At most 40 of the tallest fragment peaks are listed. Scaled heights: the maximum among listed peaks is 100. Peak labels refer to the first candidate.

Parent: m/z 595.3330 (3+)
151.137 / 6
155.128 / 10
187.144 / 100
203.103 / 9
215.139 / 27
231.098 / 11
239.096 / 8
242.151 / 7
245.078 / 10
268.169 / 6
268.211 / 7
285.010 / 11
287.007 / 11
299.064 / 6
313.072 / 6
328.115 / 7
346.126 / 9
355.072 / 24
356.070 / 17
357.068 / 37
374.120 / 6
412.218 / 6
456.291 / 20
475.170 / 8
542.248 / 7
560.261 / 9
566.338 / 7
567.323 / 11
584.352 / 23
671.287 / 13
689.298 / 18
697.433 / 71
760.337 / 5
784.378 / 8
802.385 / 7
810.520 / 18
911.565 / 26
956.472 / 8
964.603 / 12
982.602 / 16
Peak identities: 155.128 is y1 +K(+8); 268.211 is y2 +L; 456.291 is y4 +ST; 584.352 is y5 +Q; 697.433 is y6 +L; 810.520 is y7 +I; 911.565 is y8 +T; 982.602 is y9 +A; 215.139 is b2 +TL; 560.261 is b5 +TED; 689.298 is b6 +E; 802.385 is b7 +I; 566.338 is y5-H2O; 567.323 is y5-NH3; 542.248 is b5-H2O; 671.287 is b6-H2O; 784.378 is b7-H2O; 187.144 is a2; 203.103 is TE-CO internal; 231.098 is TE internal; 242.151 is LQ internal; 245.078 is ED internal; 328.115 is TED-H2O internal; 346.126 is TED internal; 374.120 is EDE internal; 475.170 is TEDE internal
Matches:
  TLTEDEIATILQSTLK(+8) | 99%
PTMs: a heavy SILAC label on K16 | Elemental formula: C71[13C]6H134N16[15N]2O29 | Precursor mass error: +3.7 ppm | Explained intensity: 74% | Cleavages seen: 11 of 15

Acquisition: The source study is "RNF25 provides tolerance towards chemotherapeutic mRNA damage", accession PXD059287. The sample is from Homo sapiens. The sample: strain: HAP1; material: cells; dose: 5 µM; time: 4 hours; extract: diGly (ubiquitin remnant) peptide enrichment. Proteins were cut into peptides with trypsin. Run on Q Exactive Plus, fragmented with HCD.